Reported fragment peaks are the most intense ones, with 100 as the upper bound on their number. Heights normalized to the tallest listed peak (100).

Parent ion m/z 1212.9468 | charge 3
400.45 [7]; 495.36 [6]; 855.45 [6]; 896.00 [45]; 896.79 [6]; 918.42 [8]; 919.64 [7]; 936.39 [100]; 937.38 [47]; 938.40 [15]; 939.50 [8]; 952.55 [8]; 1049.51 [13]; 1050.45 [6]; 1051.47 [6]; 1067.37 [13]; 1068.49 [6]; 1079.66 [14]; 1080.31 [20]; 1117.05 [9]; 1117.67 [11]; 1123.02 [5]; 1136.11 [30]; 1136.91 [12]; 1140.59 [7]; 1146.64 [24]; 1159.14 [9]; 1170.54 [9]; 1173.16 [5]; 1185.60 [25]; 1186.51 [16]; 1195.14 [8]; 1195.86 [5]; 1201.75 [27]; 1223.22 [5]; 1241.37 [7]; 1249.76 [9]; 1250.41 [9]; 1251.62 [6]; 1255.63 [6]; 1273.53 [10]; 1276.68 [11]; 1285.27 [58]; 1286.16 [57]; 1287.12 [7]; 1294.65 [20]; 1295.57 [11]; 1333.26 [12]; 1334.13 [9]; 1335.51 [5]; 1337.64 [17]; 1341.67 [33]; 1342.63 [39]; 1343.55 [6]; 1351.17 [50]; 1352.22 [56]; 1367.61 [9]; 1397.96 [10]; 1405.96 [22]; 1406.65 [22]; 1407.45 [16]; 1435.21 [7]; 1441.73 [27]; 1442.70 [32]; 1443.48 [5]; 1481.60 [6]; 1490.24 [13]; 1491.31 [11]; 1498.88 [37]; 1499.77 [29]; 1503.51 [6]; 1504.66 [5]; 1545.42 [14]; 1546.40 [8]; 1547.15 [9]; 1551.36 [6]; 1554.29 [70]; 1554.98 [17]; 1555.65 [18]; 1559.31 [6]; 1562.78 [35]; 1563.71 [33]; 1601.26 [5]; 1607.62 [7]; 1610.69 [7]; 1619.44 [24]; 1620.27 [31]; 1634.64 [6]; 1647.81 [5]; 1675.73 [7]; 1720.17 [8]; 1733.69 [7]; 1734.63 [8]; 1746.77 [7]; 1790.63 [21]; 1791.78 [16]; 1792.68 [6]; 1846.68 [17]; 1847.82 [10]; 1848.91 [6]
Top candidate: LSAQIQNAEIAQVHTELPAGYESHIPSSQLNYK 0.99
Modifications: none
Calculated mass: 3635.8220 Da
Matched intensity: 46%
Bonds covered: 18 of 32
Observed mass: 3635.819 Da
Annotated peaks:
495.36: b5-H2O
896.00: y16 2+
918.42: y8-H2O
936.39: y8
937.38: y8 isotope
952.55: y17 2+
1049.51: y9
1050.45: y9 isotope
1067.37: y19 2+
1136.11: y20 2+
1146.64: y31 3+
1185.60: y21 2+
1249.76: y22 2+
1255.63: y11-H2O
1273.53: y11
1285.27: y23 2+
1294.65: b24 2+
1341.67: y24 2+
1342.63: b25-H2O 2+ or b25-NH3 2+
1351.17: b25 2+
1406.65: y25 2+
1441.73: y26 2+
1498.88: y27 2+
1562.78: y28 2+
1607.62: b30 2+
1619.44: y29 2+
1675.73: y15-H2O
1733.69: b16
1734.63: b16 isotope
1790.63: y16
1791.78: y16 isotope

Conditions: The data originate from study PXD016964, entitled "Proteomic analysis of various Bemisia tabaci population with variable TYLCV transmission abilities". The specimen is from Bemisia tabaci. Conditions of this sample: material: whole adult insects; medium: cotton seedlings. The digestion used trypsin. The measurements were made on LTQ Orbitrap Velos. Low-resolution MS/MS; allow 0.5 m/z on fragment masses.